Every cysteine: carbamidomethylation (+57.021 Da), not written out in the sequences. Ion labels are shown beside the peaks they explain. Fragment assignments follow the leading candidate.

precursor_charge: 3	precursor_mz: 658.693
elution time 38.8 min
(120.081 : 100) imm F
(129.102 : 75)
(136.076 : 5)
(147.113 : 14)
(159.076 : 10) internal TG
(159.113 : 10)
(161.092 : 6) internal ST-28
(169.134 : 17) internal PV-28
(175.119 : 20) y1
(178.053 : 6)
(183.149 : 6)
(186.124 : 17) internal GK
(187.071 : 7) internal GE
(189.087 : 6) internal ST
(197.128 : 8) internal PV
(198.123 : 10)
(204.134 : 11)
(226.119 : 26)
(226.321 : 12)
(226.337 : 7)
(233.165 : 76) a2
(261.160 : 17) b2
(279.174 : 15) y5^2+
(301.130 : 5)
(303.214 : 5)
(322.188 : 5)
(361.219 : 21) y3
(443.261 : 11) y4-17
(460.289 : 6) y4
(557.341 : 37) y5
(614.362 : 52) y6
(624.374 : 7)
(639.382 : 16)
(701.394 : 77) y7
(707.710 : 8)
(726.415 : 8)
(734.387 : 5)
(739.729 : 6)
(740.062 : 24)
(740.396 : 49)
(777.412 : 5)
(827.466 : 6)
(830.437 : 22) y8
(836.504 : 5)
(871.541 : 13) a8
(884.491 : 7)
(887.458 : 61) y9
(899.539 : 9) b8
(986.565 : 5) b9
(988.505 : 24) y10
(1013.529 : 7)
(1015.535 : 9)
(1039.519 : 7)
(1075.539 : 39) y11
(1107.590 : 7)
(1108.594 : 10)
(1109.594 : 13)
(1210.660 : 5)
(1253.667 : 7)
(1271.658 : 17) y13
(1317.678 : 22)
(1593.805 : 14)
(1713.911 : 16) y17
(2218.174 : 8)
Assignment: FLGKKEPVSTGESGPVSVR, 0.99
Modifications: none
Calculated monoisotopic mass: 1973.0582 Da
Matched intensity: 61%
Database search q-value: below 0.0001

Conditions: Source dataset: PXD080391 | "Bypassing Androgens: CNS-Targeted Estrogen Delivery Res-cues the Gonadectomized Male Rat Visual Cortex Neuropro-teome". Derived from Rattus norvegicus. Experimental condition: strain: Brown Norway; material: visual cortex. Enzymatic digestion was performed using trypsin. Instrument = Orbitrap Exploris 480.